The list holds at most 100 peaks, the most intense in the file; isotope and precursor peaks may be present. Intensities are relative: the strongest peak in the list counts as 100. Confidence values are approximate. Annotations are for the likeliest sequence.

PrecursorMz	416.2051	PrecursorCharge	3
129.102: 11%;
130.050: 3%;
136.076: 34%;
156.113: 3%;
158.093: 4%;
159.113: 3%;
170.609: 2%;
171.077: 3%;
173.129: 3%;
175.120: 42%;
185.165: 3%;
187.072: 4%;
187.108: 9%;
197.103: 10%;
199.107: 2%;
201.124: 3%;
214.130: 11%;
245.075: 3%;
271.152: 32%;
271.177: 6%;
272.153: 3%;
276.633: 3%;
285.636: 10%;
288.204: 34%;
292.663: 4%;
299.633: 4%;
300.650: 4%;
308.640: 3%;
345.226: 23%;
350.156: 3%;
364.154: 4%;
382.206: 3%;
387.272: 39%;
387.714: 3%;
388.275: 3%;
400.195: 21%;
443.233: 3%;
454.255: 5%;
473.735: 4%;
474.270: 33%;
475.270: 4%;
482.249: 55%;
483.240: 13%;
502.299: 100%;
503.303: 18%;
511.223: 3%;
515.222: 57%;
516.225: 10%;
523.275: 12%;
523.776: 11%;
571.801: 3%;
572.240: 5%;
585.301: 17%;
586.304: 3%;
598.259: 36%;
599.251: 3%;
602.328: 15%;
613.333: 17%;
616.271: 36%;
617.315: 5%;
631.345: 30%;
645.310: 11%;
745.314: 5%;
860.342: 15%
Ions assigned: 502.299 y(4); 515.222 b(5); 175.120 y(1); 387.272 y(3); 598.259 b(6)-H2O; 616.271 b(6); 288.204 y(2); 631.345 y(5); 400.195 b(4); 503.303 y(4) isotope; 613.333 y(5)-H2O; 860.342 b(8); 214.130 b(2); 516.225 b(5) isotope; 197.103 b(2)-NH3; 271.177 y(2)-NH3; 745.314 b(7); 158.093 y(1)-NH3; 364.154 b(7)-H2O²⁺; 299.633 b(6)-H2O²⁺; 187.072 int. AD; 388.275 y(3) isotope; 308.640 b(6)²⁺; 245.075 int. ED
Match: GRADDTEDVIR - 0.99
Monoisotopic mass: 1245.5949 Da
Precursor mass error: -1.2 ppm
Bonds covered: 8 of 10
Order taken from the database: G1-R2, A3-D4

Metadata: Proteins were cut into peptides with trypsin. Setup: Q Exactive, HCD.